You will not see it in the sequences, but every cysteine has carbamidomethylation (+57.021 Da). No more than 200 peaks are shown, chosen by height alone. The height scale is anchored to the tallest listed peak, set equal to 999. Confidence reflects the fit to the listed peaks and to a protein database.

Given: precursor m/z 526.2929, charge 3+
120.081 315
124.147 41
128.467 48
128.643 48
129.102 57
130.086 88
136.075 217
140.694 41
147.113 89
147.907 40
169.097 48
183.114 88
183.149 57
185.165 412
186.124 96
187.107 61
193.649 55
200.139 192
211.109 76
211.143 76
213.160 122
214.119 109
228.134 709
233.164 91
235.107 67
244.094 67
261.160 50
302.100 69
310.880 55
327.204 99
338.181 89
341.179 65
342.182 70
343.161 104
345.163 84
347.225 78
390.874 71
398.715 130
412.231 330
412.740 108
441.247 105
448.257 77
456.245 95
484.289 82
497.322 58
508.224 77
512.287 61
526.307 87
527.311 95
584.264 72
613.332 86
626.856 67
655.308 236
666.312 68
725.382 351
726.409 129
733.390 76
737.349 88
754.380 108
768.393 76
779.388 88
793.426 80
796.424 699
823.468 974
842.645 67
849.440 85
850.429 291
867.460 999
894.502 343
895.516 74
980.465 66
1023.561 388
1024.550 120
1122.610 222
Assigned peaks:
- 147.11: y1
- 347.23: y3
- 484.29: y4
- 613.33: y5
- 726.41: y6
- 823.47: y7
- 412.23: y7(2+)
- 894.50: y8
- 1023.56: y9
- 512.29: y9(2+)
- 1122.61: y10
- 228.13: b2
- 129.10: y1-H2O
- 130.09: y1-NH3
- 211.11: b2-NH3
- 200.14: a2
- 327.20: int. LNV
- 338.18: int. HSI
- 343.16: int. NVE
- 441.25: int. NLNV
- 456.25: int. LNVE
Candidate sequences: {"INLNVEAPLEHSIK": "near certain, 99%"}
Theoretical neutral mass: 1575.8621 Da; Intensity explained: 39%; Backbone bonds with an ion: 10 of 13; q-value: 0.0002; Taxon: Trichoplusia ni; Order taken from the database: I1-N2, L3-N4, S12-I13

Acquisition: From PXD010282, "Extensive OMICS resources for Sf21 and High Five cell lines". The study's record names Spodoptera frugiperda and Trichoplusia ni. The sample: strain: High Five; material: cells; extract: tryptic peptides, high pH reversed-phase prefractionated; method: MaxQuant Andromeda peak list, HCD FTMS. Proteins were subjected to digestion with trypsin. Fragment peaks have been charge-reduced to 1+ wherever their charge could be determined.